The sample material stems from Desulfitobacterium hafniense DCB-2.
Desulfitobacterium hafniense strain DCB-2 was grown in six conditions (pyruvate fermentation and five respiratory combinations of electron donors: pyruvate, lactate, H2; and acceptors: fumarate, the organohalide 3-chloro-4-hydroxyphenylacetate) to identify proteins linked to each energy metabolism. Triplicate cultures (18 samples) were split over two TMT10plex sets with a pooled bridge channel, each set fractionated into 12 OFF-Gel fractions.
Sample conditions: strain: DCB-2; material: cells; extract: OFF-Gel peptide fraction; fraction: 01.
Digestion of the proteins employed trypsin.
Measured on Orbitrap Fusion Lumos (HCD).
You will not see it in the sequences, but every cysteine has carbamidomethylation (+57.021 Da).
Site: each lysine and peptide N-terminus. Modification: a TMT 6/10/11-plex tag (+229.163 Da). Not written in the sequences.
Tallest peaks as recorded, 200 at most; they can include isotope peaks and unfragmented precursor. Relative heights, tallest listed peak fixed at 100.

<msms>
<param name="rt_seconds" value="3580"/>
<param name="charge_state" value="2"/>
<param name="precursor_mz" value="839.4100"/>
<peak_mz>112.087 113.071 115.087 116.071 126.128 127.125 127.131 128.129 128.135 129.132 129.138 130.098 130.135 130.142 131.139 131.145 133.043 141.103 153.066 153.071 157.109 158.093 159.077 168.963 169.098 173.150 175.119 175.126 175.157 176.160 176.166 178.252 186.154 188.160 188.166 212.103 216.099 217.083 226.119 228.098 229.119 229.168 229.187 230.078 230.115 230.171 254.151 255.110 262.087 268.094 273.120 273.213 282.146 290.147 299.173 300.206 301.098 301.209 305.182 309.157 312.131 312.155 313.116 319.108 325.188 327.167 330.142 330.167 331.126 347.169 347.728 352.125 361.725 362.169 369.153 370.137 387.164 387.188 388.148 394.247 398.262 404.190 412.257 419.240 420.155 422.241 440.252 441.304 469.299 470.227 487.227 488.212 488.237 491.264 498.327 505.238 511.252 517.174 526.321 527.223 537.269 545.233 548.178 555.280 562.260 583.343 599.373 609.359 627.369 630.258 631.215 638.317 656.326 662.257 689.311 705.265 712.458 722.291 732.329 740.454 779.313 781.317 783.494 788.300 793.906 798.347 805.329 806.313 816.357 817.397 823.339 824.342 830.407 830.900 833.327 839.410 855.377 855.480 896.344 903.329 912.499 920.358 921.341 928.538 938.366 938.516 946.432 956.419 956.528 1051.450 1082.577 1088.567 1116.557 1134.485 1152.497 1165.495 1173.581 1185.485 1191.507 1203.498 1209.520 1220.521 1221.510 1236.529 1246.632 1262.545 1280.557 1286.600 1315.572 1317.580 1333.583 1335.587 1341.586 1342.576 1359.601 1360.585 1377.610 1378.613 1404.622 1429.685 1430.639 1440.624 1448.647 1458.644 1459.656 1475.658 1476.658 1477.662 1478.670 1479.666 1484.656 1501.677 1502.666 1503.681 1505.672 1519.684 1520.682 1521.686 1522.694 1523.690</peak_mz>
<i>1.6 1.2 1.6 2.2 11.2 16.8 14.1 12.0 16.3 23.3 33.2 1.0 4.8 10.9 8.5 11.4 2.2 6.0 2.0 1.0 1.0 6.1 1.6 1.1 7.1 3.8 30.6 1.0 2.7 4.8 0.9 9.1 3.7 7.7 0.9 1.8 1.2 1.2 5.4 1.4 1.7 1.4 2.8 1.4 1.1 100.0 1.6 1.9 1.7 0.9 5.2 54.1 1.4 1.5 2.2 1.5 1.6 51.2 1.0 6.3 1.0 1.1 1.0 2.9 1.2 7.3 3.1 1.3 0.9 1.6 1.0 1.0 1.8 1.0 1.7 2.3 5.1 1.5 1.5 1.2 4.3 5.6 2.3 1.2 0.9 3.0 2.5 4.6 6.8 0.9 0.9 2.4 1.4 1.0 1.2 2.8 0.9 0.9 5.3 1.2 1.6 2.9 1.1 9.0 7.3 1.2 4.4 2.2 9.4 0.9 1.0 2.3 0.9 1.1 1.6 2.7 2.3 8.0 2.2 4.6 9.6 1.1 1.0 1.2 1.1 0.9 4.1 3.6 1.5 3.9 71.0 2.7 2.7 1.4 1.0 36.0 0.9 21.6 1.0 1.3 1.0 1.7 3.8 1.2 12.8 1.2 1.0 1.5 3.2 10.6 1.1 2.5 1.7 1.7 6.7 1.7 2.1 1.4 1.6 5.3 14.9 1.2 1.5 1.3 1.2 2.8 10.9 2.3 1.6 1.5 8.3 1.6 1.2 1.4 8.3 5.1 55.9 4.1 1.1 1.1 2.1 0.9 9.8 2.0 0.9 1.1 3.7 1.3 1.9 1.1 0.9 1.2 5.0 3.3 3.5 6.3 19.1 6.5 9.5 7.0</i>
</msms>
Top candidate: APAGTLDTCGTGGDR - 99%
Precursor mass error: +3.8 ppm
Cleavages seen: 14 of 14
From protein: Anthranilate phosphoribosyltransferase (trpD, B8FVH5)
Protein positions: 73-87
Observed mass: 1676.805 Da
Order not fixed by the main ion series: none
Labelled peaks: {"112.087": "R-NH3 immonium", "126.128": "tag reporter", "127.125": "tag reporter", "127.131": "tag reporter", "128.129": "tag reporter", "128.135": "tag reporter", "129.132": "tag reporter", "129.138": "tag reporter", "130.135": "tag reporter", "130.142": "tag reporter", "131.139": "tag reporter", "131.145": "tag reporter", "133.043": "C(cam) immonium", "141.103": "internal PA-CO", "157.109": "y(1)-H2O", "158.093": "y(1)-NH3", "159.077": "internal GT", "169.098": "internal PA", "175.119": "y(1)", "212.103": "internal AGT-H2O", "216.099": "internal GTG", "217.083": "internal DT", "226.119": "internal PAG", "229.119": "internal LD", "230.078": "internal GGD", "230.115": "internal AGT", "230.171": "whole tag", "262.087": "internal TC", "273.120": "y(2)-NH3", "273.213": "a(1)", "290.147": "y(2)", "301.098": "internal TCG-H2O", "301.209": "b(1)", "312.155": "internal TLD-H2O", "319.108": "internal TCG", "327.167": "internal PAGT", "330.142": "y(3)-NH3", "330.167": "internal TLD", "331.126": "internal TGGD", "347.169": "y(3)", "387.164": "y(4)-NH3", "387.188": "internal GTLD", "398.262": "b(2)", "404.190": "y(4)", "420.155": "internal TCGT", "440.252": "internal PAGTL", "441.304": "a(3)", "469.299": "b(3)", "487.227": "y(5)-H2O", "488.212": "y(5)-NH3", "498.327": "a(4)", "505.238": "y(5)", "526.321": "b(4)", "545.233": "y(6)-NH3", "555.280": "internal PAGTLD", "562.260": "y(6)", "599.373": "a(5)", "609.359": "b(5)-H2O", "627.369": "b(5)", "689.311": "y(14)++", "705.265": "y(7)-NH3", "712.458": "a(6)", "722.291": "y(7)", "740.454": "b(6)", "805.329": "y(8)-H2O", "806.313": "y(8)-NH3", "823.339": "y(8)", "824.342": "y(8) 13C", "830.407": "prec-H2O++", "839.410": "prec++", "855.480": "b(7)", "920.358": "y(9)-H2O", "921.341": "y(9)-NH3", "928.538": "a(8)", "938.366": "y(9)", "938.516": "b(8)-H2O", "956.528": "b(8)", "1051.450": "y(10)", "1088.567": "a(9)", "1116.557": "b(9)", "1134.485": "y(11)-H2O", "1152.497": "y(11)", "1173.581": "b(10)", "1191.507": "y(12)-H2O", "1209.520": "y(12)", "1262.545": "y(13)-H2O", "1280.557": "y(13)", "1359.601": "y(14)-H2O", "1360.585": "y(14)-NH3", "1377.610": "y(14)", "1378.613": "y(14) 13C"}